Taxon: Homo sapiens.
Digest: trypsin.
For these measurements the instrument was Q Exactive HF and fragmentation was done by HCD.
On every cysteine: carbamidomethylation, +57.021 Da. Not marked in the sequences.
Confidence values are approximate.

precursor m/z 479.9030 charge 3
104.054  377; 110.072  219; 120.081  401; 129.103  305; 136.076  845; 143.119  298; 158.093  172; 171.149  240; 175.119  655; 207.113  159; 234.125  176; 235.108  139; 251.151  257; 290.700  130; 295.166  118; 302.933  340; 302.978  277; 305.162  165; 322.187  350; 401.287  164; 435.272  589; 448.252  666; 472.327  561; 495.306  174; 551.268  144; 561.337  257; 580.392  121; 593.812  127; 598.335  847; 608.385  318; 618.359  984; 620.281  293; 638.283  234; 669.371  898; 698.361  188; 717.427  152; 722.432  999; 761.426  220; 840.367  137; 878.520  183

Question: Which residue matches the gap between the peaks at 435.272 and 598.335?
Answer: Gap of 163.063 observed, consistent with residue mass 163.063 for tyrosine (Y).

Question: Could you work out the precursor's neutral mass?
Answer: Multiplying (m/z − 1.00728) by 3 gives a neutral mass of 1436.687 Da.

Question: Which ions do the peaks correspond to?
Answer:
y1 +R 175.12
y2 +F 322.19
y3 +L 435.27
y4 +Y 598.34
y5 +A 669.37
b2 +IH 251.15
b6 638.28
b8 +MA 840.37
y1-NH3 158.09
y2-NH3 305.16
b6-H2O 620.28
AY-CO internal 207.11
AY internal 235.11
immonium M 104.05
immonium H 110.07
immonium F 120.08
immonium Y 136.08

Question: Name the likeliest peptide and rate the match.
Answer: IHNGESMAYLFR
Probability correct: 99%